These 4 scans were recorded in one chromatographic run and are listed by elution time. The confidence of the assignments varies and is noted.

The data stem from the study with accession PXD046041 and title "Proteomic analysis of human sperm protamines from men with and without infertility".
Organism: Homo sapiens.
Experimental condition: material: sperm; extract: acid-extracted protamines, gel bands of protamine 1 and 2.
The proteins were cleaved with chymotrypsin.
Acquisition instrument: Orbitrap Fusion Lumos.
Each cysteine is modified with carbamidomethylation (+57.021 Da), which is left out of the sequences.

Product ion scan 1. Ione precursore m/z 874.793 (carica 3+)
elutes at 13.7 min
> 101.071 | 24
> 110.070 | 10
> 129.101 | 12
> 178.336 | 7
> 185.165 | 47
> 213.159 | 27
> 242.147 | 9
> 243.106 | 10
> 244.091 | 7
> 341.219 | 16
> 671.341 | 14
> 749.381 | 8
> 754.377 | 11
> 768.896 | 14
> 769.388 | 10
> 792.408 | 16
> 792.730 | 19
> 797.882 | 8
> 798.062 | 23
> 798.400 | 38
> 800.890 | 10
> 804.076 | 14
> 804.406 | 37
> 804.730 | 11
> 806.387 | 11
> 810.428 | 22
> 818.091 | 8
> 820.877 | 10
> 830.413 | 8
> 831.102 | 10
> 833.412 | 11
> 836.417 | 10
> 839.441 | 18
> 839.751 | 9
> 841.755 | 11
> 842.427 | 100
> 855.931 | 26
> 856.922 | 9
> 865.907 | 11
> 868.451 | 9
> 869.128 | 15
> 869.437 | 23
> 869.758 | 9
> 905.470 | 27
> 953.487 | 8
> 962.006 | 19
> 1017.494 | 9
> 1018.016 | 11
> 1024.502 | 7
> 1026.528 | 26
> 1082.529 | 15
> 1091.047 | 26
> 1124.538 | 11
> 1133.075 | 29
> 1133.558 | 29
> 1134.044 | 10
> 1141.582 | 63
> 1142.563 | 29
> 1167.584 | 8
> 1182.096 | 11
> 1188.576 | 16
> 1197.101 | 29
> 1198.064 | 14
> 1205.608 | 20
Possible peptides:
1) VLQTEELVVNKQQRETKNSHQN - high
Calculated monoisotopic mass: 2621.3521 Da
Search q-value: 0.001
Annotated peaks: 101.071 immonium Q, 110.070 immonium H, 185.165 a2+, 213.159 b2+, 243.106 y4++, 244.091 y2-NH3+, 341.219 b3+, 749.381 y12++, 797.882 y13-NH3++, 804.076 y20+++, 804.406 y20+++ isotope, 806.387 y13++, 855.931 y14++, 869.128 p-NH3+++, 905.470 y15++, 953.487 y16-NH3++, 962.006 y16++, 1018.016 y17-NH3++, 1026.528 y17++, 1082.529 y18-NH3++, 1091.047 y18++, 1133.075 y19-NH3++, 1141.582 y19++, 1197.101 y20-NH3++, 1205.608 y20++

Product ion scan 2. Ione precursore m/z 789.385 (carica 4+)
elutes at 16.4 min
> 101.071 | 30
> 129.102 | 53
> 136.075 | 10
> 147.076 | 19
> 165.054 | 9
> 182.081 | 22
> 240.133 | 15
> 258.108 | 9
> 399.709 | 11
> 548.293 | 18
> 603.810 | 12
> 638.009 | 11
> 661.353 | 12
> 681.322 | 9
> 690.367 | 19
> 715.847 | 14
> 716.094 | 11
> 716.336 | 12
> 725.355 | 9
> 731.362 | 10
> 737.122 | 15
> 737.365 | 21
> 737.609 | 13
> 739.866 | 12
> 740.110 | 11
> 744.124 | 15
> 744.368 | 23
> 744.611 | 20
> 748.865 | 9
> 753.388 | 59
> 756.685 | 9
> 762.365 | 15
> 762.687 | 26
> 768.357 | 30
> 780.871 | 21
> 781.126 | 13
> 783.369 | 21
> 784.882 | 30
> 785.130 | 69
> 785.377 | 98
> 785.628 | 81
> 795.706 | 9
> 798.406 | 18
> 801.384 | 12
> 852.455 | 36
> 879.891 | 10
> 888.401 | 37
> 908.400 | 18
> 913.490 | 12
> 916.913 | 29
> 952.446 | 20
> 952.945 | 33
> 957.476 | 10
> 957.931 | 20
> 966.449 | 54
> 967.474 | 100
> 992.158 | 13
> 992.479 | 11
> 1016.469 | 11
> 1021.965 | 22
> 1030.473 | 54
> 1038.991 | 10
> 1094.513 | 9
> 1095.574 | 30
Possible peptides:
1) QSSSTEERRLHYGEN[+0.9840]GVQKDVSQRSIY - moderate
Annotated peaks: 101.071 a1+, 136.075 immonium Y, 182.081 y1+, 548.293 y9++, 603.810 y10-NH3++, 690.367 y12++, 753.388 y6+, 768.357 b20+++, 784.882 p-H2O++++, 785.130 p-NH3++++, 785.377 p-NH3++++ isotope, 785.628 p-NH3++++ 2nd isotope, 801.384 b21+++, 852.455 y7+, 879.891 b15-NH3++, 888.401 b15++, 908.400 b16-NH3++, 916.913 b16++, 957.931 b17-NH3++, 966.449 b17++, 967.474 y8+, 1021.965 b18-NH3++, 1030.473 b18++, 1038.991 y18-NH3++, 1094.513 b19++, 1095.574 y9+

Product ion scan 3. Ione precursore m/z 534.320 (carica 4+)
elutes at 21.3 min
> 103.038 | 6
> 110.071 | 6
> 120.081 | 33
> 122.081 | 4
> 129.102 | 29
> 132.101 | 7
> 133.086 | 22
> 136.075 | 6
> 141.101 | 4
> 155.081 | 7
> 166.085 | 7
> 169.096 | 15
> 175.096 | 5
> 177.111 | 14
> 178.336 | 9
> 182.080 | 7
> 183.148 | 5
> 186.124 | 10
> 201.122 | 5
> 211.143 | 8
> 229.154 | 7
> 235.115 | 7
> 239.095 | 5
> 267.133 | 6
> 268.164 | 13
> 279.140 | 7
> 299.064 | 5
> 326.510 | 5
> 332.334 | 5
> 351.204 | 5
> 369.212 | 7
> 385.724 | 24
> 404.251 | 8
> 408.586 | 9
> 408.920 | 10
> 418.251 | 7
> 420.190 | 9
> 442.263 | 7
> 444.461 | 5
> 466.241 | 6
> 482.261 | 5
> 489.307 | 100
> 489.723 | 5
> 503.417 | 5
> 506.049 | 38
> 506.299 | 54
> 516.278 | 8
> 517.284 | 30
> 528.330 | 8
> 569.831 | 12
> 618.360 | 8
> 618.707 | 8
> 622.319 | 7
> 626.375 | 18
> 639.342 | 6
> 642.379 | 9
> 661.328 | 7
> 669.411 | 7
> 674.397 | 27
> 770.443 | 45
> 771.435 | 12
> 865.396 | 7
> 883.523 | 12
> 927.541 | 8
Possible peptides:
1) IPASTGAAKAVGKVIPELNGKL - high
Calculated monoisotopic mass: 2133.2521 Da
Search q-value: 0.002
Annotated peaks: 132.101 y1+, 183.148 a2+, 211.143 b2+, 351.204 b4-H2O+, 369.212 b4+, 385.724 y7++, 442.263 y8++, 489.307 y14+++, 506.049 y21++++, 506.299 y21++++ isotope, 618.360 y19+++, 626.375 b14++, 639.342 PELNGK internal, 669.411 y13++, 674.397 y21+++, 770.443 y7+, 883.523 y8+

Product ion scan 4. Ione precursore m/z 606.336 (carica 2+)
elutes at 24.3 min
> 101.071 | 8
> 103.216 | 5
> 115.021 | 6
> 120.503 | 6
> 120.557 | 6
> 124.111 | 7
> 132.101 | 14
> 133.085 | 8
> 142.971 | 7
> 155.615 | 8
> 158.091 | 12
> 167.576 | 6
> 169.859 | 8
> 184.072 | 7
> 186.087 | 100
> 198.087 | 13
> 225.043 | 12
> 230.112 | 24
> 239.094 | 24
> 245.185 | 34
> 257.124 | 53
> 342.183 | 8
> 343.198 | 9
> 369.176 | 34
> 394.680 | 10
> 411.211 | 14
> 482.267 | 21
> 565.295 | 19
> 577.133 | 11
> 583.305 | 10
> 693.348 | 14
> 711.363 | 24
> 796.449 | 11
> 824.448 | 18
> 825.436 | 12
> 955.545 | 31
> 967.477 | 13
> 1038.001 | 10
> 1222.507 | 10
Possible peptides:
1) NAAPGVDLTQLL - high
Calculated monoisotopic mass: 1210.6558 Da
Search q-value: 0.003
Annotated peaks: 101.071 immonium Q, 132.101 y1+, 158.091 a2+, 186.087 b2+, 245.185 y2+, 257.124 b3+, 343.198 LTQ internal, 369.176 PGVD internal, 583.305 PGVDLT internal, 955.545 y9+, 967.477 b10+